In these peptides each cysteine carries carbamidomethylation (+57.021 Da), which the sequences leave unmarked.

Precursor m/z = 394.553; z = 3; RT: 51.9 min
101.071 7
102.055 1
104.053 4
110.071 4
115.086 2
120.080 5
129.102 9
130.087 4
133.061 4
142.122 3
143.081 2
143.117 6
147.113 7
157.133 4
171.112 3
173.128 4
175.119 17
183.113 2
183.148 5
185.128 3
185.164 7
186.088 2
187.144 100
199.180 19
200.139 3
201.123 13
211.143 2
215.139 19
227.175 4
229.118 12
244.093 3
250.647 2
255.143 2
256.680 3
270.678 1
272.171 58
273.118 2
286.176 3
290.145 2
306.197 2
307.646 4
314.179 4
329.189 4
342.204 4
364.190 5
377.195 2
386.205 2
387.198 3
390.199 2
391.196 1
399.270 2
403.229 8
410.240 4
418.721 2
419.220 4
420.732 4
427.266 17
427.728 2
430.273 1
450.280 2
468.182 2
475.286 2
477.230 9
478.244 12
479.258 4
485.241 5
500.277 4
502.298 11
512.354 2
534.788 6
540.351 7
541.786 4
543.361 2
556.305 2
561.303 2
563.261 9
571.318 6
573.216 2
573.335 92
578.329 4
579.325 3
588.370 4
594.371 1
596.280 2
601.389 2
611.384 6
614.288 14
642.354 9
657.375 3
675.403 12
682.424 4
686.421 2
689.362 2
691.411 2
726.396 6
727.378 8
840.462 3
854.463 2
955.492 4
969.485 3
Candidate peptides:
1. IIDLIHSNEK (good)
PTMs: none | Chemical formula: C52H88N14O17 | Monoisotopic mass: 1180.6452 Da | Explained intensity: 18% | Bond coverage: 8 of 9 | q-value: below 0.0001 | Protein: Methylenetetrahydrofolate reductase (metF, A0A6N2V7C0) | Location: 40-49 | Species: Bacteroides intestinalis | Order not fixed by the main ion series: N8-E9
Matched peaks:
ion	m/z
immonium E	102.055
immonium H	110.071
y1-H2O	129.102
y1-NH3	130.087
y1	147.113
a2	199.180
b2	227.175
y5++	307.646
b3	342.204
y6++	364.190
y3	390.199
y7++	420.732
y4	477.230
y8++	478.244
y9++	534.788
y5-H2O	596.280
y5	614.288
y6	727.378
y7	840.462
y8	955.492
Likely co-fragmented peptide: VIDQFEFRK/3 at m/z 394.55, with y3 450.280, y4 579.325, y5 726.396, y7 969.485

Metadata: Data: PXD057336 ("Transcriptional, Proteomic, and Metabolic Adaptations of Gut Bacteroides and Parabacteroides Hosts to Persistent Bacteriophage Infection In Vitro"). The protein sample was treated with trypsin for digestion. Instrument: Orbitrap Exploris 480; fragmentation: HCD.